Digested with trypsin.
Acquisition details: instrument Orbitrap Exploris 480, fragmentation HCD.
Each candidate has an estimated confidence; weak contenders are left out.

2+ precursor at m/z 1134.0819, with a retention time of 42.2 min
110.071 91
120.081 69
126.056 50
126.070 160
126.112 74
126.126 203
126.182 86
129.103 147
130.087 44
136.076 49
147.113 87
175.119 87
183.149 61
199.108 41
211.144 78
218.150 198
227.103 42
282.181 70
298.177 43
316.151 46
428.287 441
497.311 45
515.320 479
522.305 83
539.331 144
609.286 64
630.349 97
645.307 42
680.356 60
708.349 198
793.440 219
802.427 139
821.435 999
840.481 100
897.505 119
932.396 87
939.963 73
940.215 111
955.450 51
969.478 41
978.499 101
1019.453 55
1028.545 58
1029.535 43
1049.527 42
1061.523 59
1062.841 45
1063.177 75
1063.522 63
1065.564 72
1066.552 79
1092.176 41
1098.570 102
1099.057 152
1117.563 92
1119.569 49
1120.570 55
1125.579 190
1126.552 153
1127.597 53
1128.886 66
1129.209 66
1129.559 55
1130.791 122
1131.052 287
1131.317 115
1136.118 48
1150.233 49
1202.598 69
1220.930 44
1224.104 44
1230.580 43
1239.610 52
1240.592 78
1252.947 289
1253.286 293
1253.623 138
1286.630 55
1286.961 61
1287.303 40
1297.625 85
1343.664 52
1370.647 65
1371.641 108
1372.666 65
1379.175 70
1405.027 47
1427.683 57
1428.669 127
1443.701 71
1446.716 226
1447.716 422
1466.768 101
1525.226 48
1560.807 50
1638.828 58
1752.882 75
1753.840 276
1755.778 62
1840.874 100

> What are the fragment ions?
  147.113 y1 +K
  218.150 y2 +A
  428.287 y4 +PL
  515.320 y5 +S
  630.349 y6 +D
  840.481 y8 +PL
  897.505 y9 +G
  1028.545 y10 +M
  1202.598 y11 +C[Propionamide]
  1446.716 y13 +PF
  609.286 b5
  708.349 b6 +V
  821.435 b7 +I
  1065.564 b9 +PF
  1239.610 b10 +C[Propionamide]
  1370.647 b11 +M
  1427.683 b12 +G
  129.103 y1-H2O
  130.087 y1-NH3
  497.311 y5-H2O
  680.356 a6
  793.440 a7
  282.181 int PLA
  298.177 int SPL
  316.151 int LDS
  120.081 immonium F
  136.076 immonium Y
  1371.641 b11 isotope

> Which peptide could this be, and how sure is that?
GRTMYVIPFC[Propionamide]MGPLDSPLAK, highly likely

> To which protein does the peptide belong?
Phosphoenolpyruvate carboxykinase [GTP] (pckG, B2URF0), residues 111 to 130.

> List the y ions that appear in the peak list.
y1, y2, y4, y5, y6, y8, y9, y10, y11 and y13.

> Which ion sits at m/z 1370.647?
The peak at m/z 1370.647 is b11: the first 11 residues (GRTMYVIPFCM), charge 1+.

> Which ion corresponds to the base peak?
The ion at m/z 821.435 is b7, corresponding to the first 7 residues (GRTMYVI), charge 1+.